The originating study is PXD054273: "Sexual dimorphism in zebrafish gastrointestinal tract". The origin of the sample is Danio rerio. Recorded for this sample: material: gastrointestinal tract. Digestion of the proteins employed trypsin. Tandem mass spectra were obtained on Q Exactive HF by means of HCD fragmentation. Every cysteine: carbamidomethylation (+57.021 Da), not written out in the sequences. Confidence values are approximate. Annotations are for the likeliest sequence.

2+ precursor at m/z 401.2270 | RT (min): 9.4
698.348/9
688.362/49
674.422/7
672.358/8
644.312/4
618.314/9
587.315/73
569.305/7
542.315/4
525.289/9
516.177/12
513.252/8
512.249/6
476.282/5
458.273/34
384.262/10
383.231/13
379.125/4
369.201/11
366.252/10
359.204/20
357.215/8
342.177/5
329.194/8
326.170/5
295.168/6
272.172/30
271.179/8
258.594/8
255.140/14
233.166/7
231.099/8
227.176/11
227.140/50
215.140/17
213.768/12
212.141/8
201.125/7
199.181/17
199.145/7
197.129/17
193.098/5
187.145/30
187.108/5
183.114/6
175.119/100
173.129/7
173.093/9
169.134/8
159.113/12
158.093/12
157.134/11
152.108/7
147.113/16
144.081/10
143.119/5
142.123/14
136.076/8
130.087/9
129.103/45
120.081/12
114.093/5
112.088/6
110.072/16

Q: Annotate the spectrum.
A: 175.119 -> y1, 272.172 -> y2, 359.204 -> y3, 458.273 -> y4, 587.315 -> y5, 688.362 -> y6, 215.140 -> b2, 158.093 -> y1-NH3, 342.177 -> y3-NH3, 569.305 -> y5-H2O, 197.129 -> b2-H2O, 326.170 -> b3-H2O, 187.145 -> a2, 159.113 -> int. VS-CO, 187.108 -> int. VS, 231.099 -> int. TE, 112.088 -> imm(R-NH3)

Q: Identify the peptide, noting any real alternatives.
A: LTEVSPR
Est. probability: 0.99

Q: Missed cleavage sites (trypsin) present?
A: None present.